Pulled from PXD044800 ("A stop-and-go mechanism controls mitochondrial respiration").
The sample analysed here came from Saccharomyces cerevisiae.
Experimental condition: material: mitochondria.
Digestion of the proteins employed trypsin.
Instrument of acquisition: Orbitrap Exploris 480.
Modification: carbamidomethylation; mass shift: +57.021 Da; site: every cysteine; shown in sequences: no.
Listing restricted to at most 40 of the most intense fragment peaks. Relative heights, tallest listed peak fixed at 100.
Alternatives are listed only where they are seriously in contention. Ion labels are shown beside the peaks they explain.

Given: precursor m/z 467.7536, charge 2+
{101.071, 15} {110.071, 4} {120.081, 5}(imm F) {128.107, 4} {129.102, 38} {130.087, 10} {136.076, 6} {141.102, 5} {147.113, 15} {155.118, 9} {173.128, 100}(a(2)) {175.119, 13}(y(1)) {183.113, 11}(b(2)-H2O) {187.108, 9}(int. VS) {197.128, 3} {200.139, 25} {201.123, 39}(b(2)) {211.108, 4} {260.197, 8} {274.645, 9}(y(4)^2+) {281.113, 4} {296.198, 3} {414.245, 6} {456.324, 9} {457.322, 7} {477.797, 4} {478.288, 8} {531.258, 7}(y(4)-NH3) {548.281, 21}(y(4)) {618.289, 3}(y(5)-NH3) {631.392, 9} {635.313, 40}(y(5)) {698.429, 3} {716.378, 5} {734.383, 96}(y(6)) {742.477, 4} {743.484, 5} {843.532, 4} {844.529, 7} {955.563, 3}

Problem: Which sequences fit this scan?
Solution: TVVSPFER
How sure: 0.99

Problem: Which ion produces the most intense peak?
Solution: The peak at m/z 173.128 is a(2): the first 2 residues (TV), charge 1+, minus CO.

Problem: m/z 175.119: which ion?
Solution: That peak, m/z 175.119, is y(1): the last residue (R), charge 1+.